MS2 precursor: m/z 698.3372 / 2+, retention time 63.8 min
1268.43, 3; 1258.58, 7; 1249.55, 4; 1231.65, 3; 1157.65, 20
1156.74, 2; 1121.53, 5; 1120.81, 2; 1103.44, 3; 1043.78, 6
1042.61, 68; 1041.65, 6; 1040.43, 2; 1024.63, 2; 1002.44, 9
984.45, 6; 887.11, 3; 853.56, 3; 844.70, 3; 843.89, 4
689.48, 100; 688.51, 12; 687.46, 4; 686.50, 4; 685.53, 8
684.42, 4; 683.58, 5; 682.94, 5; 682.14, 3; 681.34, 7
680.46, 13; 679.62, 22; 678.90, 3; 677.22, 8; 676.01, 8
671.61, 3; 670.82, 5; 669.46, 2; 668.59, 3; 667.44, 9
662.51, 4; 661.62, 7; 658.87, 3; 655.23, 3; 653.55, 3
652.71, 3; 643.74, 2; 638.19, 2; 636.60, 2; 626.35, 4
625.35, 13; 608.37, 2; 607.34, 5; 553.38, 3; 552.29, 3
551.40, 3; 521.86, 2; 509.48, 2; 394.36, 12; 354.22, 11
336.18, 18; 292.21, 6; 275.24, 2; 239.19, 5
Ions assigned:
- y3, 394.36
- y4, 509.48
- y9, 1042.61
- y9^2, 521.86
- y10, 1157.65
- y11, 1258.58
- b2, 239.19
- b3, 354.22
- b5, 552.29
- b9, 1002.44
- y9-H2O, 1024.63
- b3-H2O, 336.18
- b9-H2O, 984.45
- parent-H2O^2, 689.48
- y9 M+1, 1043.78
Candidate peptides:
- HTDPTFGMDLQK[+6.0201] 0.99
Mods: a heavy SILAC label on K12; Chemical formula: C54[13C]6H92N16O20S; Calculated monoisotopic mass: 1394.6596 Da; Mass error: +0.2 ppm; Matched intensity: 53%; Cleavages seen: 6 of 11; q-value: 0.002; From protein: Putative redox protein FMP46, mitochondrial (FMP46, P36141); Residues the ladder does not order: P4-T5, F6-M8, L10-K12

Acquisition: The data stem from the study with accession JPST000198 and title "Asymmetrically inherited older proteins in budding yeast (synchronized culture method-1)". Taxon: Saccharomyces cerevisiae. Experimental condition: material: mother cells; treatment: alpha-factor synchronization; time: one cell cycle after G1 release; fraction: fraction 6. Peptides were produced with trypsin as the protease. Acquired on LTQ Orbitrap. Fragments were measured at unit resolution, so match them within 0.5 m/z.